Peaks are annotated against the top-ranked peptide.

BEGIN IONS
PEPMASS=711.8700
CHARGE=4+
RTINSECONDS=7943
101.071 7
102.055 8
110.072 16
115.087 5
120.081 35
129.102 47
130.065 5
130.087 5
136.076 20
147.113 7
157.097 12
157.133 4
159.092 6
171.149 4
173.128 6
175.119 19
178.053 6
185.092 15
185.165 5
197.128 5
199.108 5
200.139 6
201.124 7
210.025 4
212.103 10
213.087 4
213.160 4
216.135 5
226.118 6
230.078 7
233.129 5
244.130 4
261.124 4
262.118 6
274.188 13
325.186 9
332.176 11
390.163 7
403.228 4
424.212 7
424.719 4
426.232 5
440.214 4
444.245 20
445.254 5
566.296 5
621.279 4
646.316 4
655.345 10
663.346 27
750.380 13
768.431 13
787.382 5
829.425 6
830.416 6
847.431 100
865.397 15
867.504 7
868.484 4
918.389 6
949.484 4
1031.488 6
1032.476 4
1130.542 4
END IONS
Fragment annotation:
mz,ion
175.119,y1 +R
274.188,y2 +V
403.228,y3 +E
566.296,y4 +Y
663.346,y5 +P
332.176,y5^2+
750.380,y6 +S
847.431,y7 +P
424.212,y7^2+
201.124,b2 +LS
444.245,b4 +KD
655.345,b6 +PN
768.431,b7 +I
867.504,b8 +V
949.484,b18^2+
646.316,y5-NH3
829.425,y7-H2O
830.416,y7-NH3
426.232,b4-H2O
173.128,a2
157.097,internal-PS-CO
185.092,internal-PS
185.165,internal-IV-CO
197.128,internal-VP
200.139,internal-AK
212.103,internal-PN
213.087,internal-DP
213.160,internal-IV
216.135,internal-SK
230.078,internal-ND
233.129,internal-PY-CO
244.130,internal-KD
261.124,internal-PY
325.186,internal-PNI
390.163,internal-PYE
440.214,internal-DPNI
102.055,immonium E
136.076,immonium Y
Top candidate: LSKDPNIVIAKMDATANDVPSPYEVR with an M+1 precursor
Posterior probability: 0.90
Modifications: none; Elemental formula: C124H203N33O41S; Matched intensity: 65%; Bond coverage: 13 of 25; Source protein: Protein disulfide-isomerase A3 (PDIA3, P30101); Measured neutral mass: 2843.451 Da (M+1 peak); Order taken from the database: L1-S2, K3-D4, P5-N6, I9-D18

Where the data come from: Source species: Homo sapiens. Digestion of the proteins employed trypsin. Fragmented by HCD.